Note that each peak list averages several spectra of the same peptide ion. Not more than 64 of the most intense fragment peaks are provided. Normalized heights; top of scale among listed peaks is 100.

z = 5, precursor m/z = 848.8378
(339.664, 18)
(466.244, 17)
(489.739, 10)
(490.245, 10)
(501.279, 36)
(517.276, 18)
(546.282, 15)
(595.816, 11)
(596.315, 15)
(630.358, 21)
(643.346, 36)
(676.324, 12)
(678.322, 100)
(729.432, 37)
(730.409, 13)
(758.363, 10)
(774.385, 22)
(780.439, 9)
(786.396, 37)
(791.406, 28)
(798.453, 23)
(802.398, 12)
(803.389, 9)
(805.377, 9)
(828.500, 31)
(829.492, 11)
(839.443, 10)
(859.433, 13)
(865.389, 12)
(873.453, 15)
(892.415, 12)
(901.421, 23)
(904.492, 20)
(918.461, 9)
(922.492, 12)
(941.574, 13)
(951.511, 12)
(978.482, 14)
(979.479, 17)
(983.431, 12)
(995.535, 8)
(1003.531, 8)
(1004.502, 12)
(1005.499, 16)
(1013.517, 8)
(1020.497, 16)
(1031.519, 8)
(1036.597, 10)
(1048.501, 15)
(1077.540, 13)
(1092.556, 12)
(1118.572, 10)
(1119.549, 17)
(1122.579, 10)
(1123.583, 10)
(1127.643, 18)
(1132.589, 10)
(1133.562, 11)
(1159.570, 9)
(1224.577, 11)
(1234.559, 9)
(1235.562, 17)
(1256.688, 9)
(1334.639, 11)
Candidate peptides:
  LATVWNIPVATN[+0.9840]VATADFIIQSPHFN[+0.9840]DAVDILIPDYQR: weak, 55%
Peaks accounted for: 339.664 (y(5)(2+)) | 466.244 (y(3)) | 643.346 (y(11)-NH3(2+)) | 678.322 (y(5)) | 758.363 (y(13)-NH3(2+)) | 774.385 (y(6)-NH3) | 780.439 (b(7)-H2O) | 791.406 (y(6)) | 798.453 (b(7)) | 904.492 (y(7)) | 1132.589 (y(9))

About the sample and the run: The sample comes from Escherichia coli. The peptide ions were fragmented by HCD.